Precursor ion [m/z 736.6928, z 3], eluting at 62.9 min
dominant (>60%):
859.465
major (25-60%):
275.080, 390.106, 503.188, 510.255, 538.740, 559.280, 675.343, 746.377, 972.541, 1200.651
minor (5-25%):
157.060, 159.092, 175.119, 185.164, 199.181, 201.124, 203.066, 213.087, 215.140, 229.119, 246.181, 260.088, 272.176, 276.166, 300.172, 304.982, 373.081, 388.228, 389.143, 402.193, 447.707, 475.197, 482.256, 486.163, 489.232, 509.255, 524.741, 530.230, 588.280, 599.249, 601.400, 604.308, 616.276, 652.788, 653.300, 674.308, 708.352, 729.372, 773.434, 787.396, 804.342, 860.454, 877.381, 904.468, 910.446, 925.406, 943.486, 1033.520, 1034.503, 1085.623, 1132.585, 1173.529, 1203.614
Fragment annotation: no assignments
Candidate: none found

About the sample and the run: For digestion, trypsin was used. Data were collected with HCD fragmentation on Q Exactive HF-X.